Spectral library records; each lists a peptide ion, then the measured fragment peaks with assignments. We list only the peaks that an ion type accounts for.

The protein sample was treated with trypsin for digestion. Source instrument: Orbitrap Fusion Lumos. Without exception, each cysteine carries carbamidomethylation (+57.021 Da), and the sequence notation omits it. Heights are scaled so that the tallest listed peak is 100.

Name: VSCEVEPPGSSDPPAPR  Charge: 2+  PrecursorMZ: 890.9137
{133.043, 3} immonium C(cam), {187.108, 1} b2, {201.122, 1} EV-CO internal, {229.118, 3} EV internal, {248.069, 4} SC internal,
{255.144, 1} y2-NH3, {262.085, 2} CE-CO internal, {272.172, 3} y2, {290.080, 7} CE internal, {329.127, 6} b3-H2O,
{347.136, 2} b3, {359.104, 1} SCE-H2O internal, {377.111, 9} SCE internal, {389.147, 6} CEV internal, {444.170, 2} PGSSD internal,
{448.188, 2} a4, {458.169, 3} b4-H2O, {476.180, 11} b4, {518.192, 1} CEVE internal, {520.289, 3} y5-NH3,
{537.313, 100} y5, {541.222, 11} PPGSSD internal, {575.250, 1} b5, {704.289, 1} b6, {883.421, 3} y9,
{980.479, 10} y10, {1059.512, 2} y11-H2O, {1060.502, 2} y11-NH3, {1077.527, 57} y11, {1206.575, 9} y12,
{1305.638, 3} y13
Assignment confidence: 0.99

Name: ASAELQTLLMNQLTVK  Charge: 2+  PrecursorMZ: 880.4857
{101.071, 12} immonium Q, {131.081, 13} a2, {147.113, 26} y1, {159.076, 21} b2, {173.128, 43} TV-CO internal,
{199.180, 13} LL-CO internal, {201.087, 40} AE internal, {201.123, 25} TV internal, {212.103, 66} b3-H2O, {215.139, 12} TL internal,
{227.175, 12} LL internal, {230.113, 16} b3, {242.150, 27} LQ internal, {243.109, 18} NQ internal, {246.181, 15} y2,
{288.117, 33} SAE internal, {314.170, 22} AEL internal, {325.187, 16} LQT-H2O internal, {331.161, 26} a4, {341.147, 20} b4-H2O,
{343.198, 25} LQT internal, {347.227, 40} y3, {359.154, 56} b4, {374.150, 19} MNQ internal, {401.203, 16} SAEL internal,
{444.246, 15} a5, {454.228, 16} b5-H2O, {460.314, 25} y4, {472.241, 27} b5, {487.233, 25} LMNQ internal,
{588.375, 13} y5, {683.346, 20} b7-H2O, {702.415, 49} y6, {796.428, 12} b8-H2O, {814.442, 17} b8,
{833.455, 94} y7, {946.537, 93} y8, {1059.623, 61} y9, {1160.671, 100} y10, {1270.723, 12} y11-H2O,
{1271.697, 28} y11-NH3, {1288.744, 33} y11
Assignment confidence: 0.99

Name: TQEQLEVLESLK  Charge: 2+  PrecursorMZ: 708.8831
{101.071, 6} immonium Q, {129.102, 7} y1-H2O, {130.086, 7} y1-NH3, {147.113, 15} y1, {202.119, 8} a2,
{212.103, 14} b2-H2O, {213.087, 8} b2-NH3, {230.113, 100} b2, {240.098, 11} QE-H2O internal, {243.133, 12} LE internal,
{258.108, 15} QE internal, {260.196, 7} y2, {312.154, 6} LES-H2O internal, {330.165, 8} LES internal, {341.146, 7} b3-H2O,
{342.130, 6} b3-NH3, {342.200, 13} LEV internal, {347.228, 36} y3, {353.180, 10} EQL-H2O internal, {359.155, 27} b3,
{371.192, 7} EQL internal, {386.168, 4} QEQ internal, {458.259, 7} y4-H2O, {470.188, 6} b4-NH3, {471.246, 6} EVLE internal,
{476.271, 32} y4, {487.213, 6} b4, {500.234, 7} EQLE internal, {520.804, 3} y9-H2O++, {582.287, 4} b5-H2O,
{589.355, 47} y5, {600.295, 5} b5, {688.423, 41} y6, {799.453, 12} y7-H2O, {817.466, 64} y7,
{930.548, 64} y8, {1040.604, 5} y9-H2O, {1041.580, 22} y9-NH3, {1058.608, 36} y9, {1169.636, 16} y10-H2O,
{1187.651, 91} y10, {1297.701, 13} y11-H2O
Assignment confidence: 0.99

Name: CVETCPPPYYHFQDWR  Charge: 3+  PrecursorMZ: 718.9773
{110.071, 4} immonium H, {120.081, 10} immonium F, {133.043, 16} a1, {175.119, 9} y1, {201.123, 8} VE-CO internal,
{229.118, 5} VE internal, {232.111, 65} a2, {260.106, 22} b2, {361.198, 64} y2, {389.148, 13} b3,
{472.184, 7} b4-H2O, {751.351, 12} y5, {888.413, 15} y6, {1214.540, 6} y8, {1311.589, 56} y9,
{1408.642, 100} y10, {1505.698, 53} y11
Assignment confidence: 0.99